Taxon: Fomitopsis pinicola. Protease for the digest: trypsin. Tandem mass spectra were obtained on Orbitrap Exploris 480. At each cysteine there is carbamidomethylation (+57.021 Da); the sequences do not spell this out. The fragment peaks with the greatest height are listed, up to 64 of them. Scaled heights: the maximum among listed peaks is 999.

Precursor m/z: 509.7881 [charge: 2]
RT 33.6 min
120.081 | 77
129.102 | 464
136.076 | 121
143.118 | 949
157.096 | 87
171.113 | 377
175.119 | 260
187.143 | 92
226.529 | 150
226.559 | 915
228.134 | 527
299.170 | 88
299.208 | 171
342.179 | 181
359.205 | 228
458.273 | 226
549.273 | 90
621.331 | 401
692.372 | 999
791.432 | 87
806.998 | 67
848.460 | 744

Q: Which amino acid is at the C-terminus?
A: Arginine, symbol R.

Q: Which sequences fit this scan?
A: AVGVAYVPSR
Confidence in the match: almost certain

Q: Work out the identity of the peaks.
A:
175.119	y1
359.205	y3
458.273	y4
621.331	y5
692.372	y6
791.432	y7
848.460	y8
171.113	b2
228.134	b3
342.179	y3-NH3
143.118	a2
129.102	int(VG-CO)
157.096	int(VG)
136.076	Imm-Y